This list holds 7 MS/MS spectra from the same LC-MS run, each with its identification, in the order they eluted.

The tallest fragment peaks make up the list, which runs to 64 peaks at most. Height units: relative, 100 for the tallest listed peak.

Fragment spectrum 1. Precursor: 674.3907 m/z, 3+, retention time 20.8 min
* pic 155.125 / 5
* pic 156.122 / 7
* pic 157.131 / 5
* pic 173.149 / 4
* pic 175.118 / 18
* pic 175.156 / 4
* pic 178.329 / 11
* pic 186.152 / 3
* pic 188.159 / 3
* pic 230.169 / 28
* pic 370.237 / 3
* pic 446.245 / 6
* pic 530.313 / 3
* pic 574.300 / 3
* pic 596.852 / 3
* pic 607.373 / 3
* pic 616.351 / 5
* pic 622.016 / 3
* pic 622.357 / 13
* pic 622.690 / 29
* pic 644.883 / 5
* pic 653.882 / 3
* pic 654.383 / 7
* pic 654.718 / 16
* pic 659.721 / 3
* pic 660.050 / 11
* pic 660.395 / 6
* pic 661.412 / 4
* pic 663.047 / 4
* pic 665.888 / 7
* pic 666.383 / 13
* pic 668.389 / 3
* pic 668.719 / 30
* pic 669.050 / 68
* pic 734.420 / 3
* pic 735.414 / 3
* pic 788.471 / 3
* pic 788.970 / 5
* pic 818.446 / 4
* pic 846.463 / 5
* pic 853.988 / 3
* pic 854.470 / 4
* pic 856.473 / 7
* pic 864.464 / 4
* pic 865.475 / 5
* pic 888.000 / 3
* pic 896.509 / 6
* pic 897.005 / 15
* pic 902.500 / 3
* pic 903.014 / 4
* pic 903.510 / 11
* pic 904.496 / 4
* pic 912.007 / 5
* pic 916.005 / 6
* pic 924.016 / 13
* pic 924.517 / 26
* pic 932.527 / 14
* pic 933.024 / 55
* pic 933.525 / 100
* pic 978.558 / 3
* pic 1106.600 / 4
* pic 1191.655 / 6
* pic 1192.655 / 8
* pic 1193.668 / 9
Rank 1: [TMT6plex]-SEQQK[TMT6plex]ATEK[TMT6plex]ER
Confidence: 90%
Chemical formula: C77[13C]12H152N21[15N]3O28
Mass error: -0.9 ppm
Measured neutral mass: 2020.150 Da
Residues whose order the peaks leave open: S1-E2, A6-T7, K9-E10
Marked peaks: y1 175.118, tag ion 230.169, b2 446.245, b5++ 530.313, b3 574.300, b7++ 616.351, y7++ 660.395, y3 661.412, precursor-H2O+++ 668.389, precursor-NH3+++ 668.719, precursor-NH3+++ isotope 669.050, y9++ 788.471, y9++ isotope 788.970, b10++ 924.016, b10++ isotope 924.517

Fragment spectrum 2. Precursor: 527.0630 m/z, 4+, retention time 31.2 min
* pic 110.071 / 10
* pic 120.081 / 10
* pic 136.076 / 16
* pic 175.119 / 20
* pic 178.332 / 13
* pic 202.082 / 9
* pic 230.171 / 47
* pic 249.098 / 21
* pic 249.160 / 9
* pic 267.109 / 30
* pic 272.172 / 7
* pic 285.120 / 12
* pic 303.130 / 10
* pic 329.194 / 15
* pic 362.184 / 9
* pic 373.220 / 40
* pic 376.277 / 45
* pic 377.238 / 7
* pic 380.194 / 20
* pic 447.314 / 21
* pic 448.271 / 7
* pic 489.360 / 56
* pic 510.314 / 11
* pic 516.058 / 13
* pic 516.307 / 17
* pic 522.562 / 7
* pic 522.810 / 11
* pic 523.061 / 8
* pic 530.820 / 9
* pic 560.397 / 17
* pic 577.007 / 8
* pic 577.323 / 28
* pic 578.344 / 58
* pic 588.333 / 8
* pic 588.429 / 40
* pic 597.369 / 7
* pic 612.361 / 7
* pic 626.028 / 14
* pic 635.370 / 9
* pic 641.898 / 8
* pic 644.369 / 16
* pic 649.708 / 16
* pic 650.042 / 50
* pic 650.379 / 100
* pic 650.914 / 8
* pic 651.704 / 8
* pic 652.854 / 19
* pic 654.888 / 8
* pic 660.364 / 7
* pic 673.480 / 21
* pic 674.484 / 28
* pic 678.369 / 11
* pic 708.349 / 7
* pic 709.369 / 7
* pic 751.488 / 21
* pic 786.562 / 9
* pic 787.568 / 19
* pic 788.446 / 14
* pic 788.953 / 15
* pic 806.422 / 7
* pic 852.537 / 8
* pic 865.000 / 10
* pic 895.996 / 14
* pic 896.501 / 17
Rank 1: [TMT6plex]-FAETQPK[TMT6plex]K[TMT6plex]DTPR
Confidence: 99%
Chemical formula: C86[13C]12H160N21[15N]3O26
Mass error: -1.0 ppm
Measured neutral mass: 2104.223 Da
Residues whose order the peaks leave open: P6-D9
Marked peaks: imm F 120.081, y1 175.119, tag ion 230.171, y2 272.172, y3 373.220, b1 377.238, b2 448.271, y9+++ 510.314, precursor-H2O++++ 522.562, precursor-NH3++++ 522.810, precursor-NH3++++ isotope 523.061, y11+++ 577.007, b3 577.323, b9+++ 578.344, y7-NH3++ 641.898, b11+++ 644.369, b4-H2O 660.364, b4 678.369, b5 806.422, y11++ 865.000

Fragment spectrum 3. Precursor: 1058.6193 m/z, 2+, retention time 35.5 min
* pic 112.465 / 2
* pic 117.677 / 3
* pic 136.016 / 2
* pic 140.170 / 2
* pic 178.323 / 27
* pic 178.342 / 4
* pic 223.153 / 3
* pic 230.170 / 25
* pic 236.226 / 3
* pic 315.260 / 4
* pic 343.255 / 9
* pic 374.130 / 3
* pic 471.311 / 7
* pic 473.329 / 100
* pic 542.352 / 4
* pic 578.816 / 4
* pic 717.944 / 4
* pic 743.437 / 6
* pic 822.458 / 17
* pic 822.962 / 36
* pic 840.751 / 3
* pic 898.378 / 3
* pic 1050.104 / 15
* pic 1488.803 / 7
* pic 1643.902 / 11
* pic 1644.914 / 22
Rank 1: [TMT6plex]-LQASNVTNK[TMT6plex]NDPK[TMT6plex]
Confidence: 90%
Chemical formula: C83[13C]12H161N22[15N]3O28
Mass error: -0.8 ppm
Measured neutral mass: 2115.224 Da
Residues whose order the peaks leave open: S4-N5, V6-D11, P12-K13
Marked peaks: tag ion 230.170, a1 315.260, b1 343.255, b2 471.311, y2 473.329, b3 542.352, b5 743.437, b11++ 822.458, precursor-NH3++ 1050.104, b11 1643.902, b11 isotope 1644.914

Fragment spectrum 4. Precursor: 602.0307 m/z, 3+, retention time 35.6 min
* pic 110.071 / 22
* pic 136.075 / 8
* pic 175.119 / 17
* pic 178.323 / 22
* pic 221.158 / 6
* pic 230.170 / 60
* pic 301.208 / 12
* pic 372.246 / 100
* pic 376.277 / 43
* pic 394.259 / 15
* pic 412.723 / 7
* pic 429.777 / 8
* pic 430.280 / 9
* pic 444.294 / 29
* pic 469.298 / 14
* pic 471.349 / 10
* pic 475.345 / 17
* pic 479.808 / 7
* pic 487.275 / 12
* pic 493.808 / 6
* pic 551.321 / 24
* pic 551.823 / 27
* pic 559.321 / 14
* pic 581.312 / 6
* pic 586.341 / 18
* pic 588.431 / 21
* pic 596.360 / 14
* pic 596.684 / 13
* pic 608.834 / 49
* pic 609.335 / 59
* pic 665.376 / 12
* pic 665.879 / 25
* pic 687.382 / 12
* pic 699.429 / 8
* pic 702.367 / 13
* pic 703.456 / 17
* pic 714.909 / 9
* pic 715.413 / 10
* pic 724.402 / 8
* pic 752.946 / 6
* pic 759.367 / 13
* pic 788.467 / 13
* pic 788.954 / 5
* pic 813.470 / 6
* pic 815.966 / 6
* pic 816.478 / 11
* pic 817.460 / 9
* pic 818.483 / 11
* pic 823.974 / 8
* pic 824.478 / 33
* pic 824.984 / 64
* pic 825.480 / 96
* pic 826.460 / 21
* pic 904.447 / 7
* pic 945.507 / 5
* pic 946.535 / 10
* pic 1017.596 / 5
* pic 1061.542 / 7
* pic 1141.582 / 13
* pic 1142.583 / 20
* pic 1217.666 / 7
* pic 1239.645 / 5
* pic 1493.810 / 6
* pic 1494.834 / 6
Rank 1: [TMT6plex]-AK[TMT6plex]EAQDDLVK[TMT6plex]
Confidence: 99%
Chemical formula: C71[13C]12H141N16[15N]3O24
Mass error: -0.4 ppm
Measured neutral mass: 1803.070 Da
Residues whose order the peaks leave open: K2-E3
Marked peaks: tag ion 230.170, b1 301.208, y1 376.277, b3++ 394.259, b4++ 429.777, y2 475.345, b5++ 493.808, b6++ 551.321, b6++ isotope 551.823, y3 588.431, precursor-NH3+++ 596.360, b7++ 608.834, b7++ isotope 609.335, b8++ 665.376, y4 703.456, b9++ 714.909, b9++ isotope 715.413, y5 818.483, y6 946.535

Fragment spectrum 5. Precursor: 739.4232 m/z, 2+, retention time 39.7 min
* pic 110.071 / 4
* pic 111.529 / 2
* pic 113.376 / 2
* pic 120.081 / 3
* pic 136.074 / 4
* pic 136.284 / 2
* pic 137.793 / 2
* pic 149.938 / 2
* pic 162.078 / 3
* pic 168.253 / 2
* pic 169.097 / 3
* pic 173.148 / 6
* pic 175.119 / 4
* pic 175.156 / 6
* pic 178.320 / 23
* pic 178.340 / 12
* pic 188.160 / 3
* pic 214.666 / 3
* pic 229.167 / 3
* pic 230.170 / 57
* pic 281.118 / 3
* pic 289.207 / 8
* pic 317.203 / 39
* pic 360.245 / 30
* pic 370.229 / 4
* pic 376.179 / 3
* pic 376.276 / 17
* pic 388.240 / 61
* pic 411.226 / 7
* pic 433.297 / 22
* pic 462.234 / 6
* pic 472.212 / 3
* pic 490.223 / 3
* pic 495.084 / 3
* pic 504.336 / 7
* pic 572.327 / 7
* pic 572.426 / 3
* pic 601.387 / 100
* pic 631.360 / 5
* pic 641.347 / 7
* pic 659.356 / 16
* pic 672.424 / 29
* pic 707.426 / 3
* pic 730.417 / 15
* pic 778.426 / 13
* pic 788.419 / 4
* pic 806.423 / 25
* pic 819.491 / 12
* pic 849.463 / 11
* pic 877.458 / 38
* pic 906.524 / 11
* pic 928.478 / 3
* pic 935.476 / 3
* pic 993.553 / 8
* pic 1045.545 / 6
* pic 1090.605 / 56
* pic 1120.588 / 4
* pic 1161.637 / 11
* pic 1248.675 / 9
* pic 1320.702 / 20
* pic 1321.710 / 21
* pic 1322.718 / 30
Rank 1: [TMT6plex]-SAPSSFAPAGK[TMT6plex]
Confidence: 99%
Chemical formula: C61[13C]8H110N14[15N]2O19
Mass error: -1.6 ppm
Measured neutral mass: 1476.832 Da
Residues whose order the peaks leave open: none
Marked peaks: imm F 120.081, AP internal 169.097, tag ion 230.170, a1 289.207, b1 317.203, a2 360.245, b2-H2O 370.229, y1 376.276, b2 388.240, y2 433.297, y3 504.336, b4 572.327, y4 601.387, a5 631.360, b5-H2O 641.347, b5 659.356, y5 672.424, precursor-H2O++ 730.417, a6 778.426, b6-H2O 788.419, b6 806.423, y6 819.491, a7 849.463, b7 877.458, y7 906.524, y8 993.553, b9 1045.545, y9 1090.605, y10 1161.637

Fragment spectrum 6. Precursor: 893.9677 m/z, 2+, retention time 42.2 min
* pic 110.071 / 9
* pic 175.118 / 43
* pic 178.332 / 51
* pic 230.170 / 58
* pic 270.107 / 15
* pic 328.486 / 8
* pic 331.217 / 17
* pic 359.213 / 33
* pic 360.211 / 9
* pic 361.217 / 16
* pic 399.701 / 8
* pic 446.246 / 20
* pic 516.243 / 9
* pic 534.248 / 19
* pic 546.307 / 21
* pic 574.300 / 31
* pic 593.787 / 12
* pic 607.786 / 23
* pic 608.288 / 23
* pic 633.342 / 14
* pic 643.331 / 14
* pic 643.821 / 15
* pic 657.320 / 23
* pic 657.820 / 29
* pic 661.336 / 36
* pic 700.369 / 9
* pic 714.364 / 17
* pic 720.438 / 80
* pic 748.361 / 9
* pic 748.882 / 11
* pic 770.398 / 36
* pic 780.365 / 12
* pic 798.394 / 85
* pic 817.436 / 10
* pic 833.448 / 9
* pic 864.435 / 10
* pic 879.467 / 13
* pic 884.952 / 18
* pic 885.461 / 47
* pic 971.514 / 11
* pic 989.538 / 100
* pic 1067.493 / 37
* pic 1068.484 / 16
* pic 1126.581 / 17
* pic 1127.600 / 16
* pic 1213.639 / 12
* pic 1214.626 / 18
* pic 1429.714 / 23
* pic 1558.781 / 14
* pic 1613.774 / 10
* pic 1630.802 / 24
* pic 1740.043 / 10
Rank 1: [TMT6plex]-ESQSHPGDFVLSVR
Confidence: 99%
Chemical formula: C75[13C]4H124N21[15N]O25
Mass error: -0.2 ppm
Measured neutral mass: 1785.921 Da
Residues whose order the peaks leave open: P6-D8, S12-V13
Marked peaks: imm H 110.071, y1 175.118, tag ion 230.170, PGD internal 270.107, a1 331.217, b1 359.213, y3 361.217, b2 446.246, PGDFV internal 516.243, b8++ 534.248, a3 546.307, b3 574.300, b9++ 607.786, b9++ isotope 608.288, a4 633.342, b4-H2O 643.331, b10++ 657.320, b10++ isotope 657.820, b4 661.336, y6 720.438, b12-H2O++ 748.361, a5 770.398, b5 798.394, precursor-H2O++ 884.952, precursor-NH3++ 885.461, y9-H2O 971.514, y9 989.538, b8 1067.493, y10 1126.581, y11 1213.639

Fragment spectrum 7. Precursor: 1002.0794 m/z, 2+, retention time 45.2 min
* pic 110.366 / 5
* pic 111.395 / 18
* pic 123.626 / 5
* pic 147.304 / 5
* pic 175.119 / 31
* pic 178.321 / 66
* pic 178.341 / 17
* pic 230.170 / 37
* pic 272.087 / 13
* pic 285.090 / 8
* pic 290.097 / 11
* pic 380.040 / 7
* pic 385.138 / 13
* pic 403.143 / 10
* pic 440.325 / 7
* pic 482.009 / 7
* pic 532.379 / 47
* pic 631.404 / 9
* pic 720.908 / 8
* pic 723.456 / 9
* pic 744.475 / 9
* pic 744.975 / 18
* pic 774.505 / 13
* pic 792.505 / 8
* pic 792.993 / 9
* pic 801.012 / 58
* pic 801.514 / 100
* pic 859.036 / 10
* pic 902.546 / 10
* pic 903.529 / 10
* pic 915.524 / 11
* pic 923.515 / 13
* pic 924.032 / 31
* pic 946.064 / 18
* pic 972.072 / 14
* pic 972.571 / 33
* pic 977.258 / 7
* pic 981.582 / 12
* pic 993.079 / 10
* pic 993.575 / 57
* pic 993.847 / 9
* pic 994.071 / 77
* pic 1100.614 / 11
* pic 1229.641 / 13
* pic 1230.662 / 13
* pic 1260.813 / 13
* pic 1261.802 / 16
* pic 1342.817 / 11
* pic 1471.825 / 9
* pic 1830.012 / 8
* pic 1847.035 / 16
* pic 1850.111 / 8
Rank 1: [Acetyl]-ASSDIQVK[TMT6plex]ELEK[TMT6plex]R
Confidence: 99%
Chemical formula: C81[13C]8H153N21[15N]2O28
Mass error: -1.1 ppm
Measured neutral mass: 2002.144 Da
Residues whose order the peaks leave open: A1-D4, Q6-V7, L10-E11
Marked peaks: y1 175.119, tag ion 230.170, SSD-H2O internal 272.087, SSD internal 290.097, b4-H2O 385.138, b4 403.143, y2 532.379, y8++ 744.475, y4 774.505, y9-NH3++ 792.505, y9++ 801.012, y9++ isotope 801.514, y5 903.529, precursor-H2O++ 993.079, precursor-NH3++ 993.575, precursor-NH3++ isotope 994.071, b8 1100.614, b9 1229.641, y6 1260.813

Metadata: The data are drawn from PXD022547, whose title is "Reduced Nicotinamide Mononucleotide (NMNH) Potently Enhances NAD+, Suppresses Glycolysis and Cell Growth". The sample was taken from Homo sapiens. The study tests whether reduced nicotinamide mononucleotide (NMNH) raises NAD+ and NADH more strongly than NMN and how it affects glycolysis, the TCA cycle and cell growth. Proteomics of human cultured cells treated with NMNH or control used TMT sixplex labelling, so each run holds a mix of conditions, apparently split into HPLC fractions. The sample: material: cultured cells. The protein sample was treated with trypsin for digestion. Instrument: Orbitrap Fusion Lumos; fragmentation: HCD.